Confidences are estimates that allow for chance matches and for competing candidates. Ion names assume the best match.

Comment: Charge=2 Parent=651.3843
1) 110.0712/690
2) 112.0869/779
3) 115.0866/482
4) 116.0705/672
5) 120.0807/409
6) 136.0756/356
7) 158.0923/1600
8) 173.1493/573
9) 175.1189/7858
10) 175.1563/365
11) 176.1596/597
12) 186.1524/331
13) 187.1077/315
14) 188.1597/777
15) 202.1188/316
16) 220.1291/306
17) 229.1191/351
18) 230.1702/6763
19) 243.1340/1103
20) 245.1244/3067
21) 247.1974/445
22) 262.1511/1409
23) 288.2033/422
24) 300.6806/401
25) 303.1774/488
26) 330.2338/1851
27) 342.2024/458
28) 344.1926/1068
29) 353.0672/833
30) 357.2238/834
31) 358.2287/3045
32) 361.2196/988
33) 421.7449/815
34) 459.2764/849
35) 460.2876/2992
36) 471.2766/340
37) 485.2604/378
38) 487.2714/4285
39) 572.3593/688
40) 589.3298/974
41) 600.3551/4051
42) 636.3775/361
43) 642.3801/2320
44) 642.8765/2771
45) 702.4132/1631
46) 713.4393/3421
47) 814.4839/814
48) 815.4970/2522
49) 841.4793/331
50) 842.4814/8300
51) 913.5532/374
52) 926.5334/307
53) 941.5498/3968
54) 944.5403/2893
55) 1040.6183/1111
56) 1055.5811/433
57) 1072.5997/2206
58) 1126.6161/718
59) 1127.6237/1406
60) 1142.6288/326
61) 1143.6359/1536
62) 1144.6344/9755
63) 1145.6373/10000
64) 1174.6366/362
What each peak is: b5 at 842.4814, y1 at 175.1189, tag ion at 230.1702, b2 at 487.2714, b3 at 600.3551, b6 at 941.5498, b4 at 713.4393, y2-NH3 at 245.1244, b1 at 358.2287, y4 at 460.2876, y8 at 944.5403, precursor-NH3²⁺ at 642.8765, y7 at 815.4970, precursor-H2O²⁺ at 642.3801, a1 at 330.2338, y6 at 702.4132, y1-NH3 at 158.0923, y2 at 262.1511, b7 at 1040.6183, EI internal at 243.1340, y3-NH3 at 344.1926, y3 at 361.2196, y5 at 589.3298, a2 at 459.2764, a5 at 814.4839, imm R-NH3 at 112.0869, a3 at 572.3593, LEV internal at 342.2024, EILE internal at 485.2604, a6 at 913.5532, EV internal at 229.1191, VS internal at 187.1077, y8-H2O at 926.5334
Top hit: [+229.1629]-QEILEVVSR
Assignment confidence: very strong, 99%
PTMs: a TMT 6/10/11-plex tag on the N-terminus | Elemental formula: C54[13C]4H101N14[15N]O18 | Mass error: -1.0 ppm | Matched intensity: 67% | Backbone bonds with an ion: 8 of 8 | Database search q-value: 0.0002 | Protein's organism: Synechococcus elongatus

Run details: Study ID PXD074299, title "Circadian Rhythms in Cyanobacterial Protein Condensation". Sample species: Synechococcus elongatus PCC 7942 = FACHB-805. The sample: strain: PCC 7942; time: dawn; extract: soluble supernatant fraction. Protein cleavage by trypsin. Instrument: Orbitrap Fusion Lumos (fragmentation by HCD).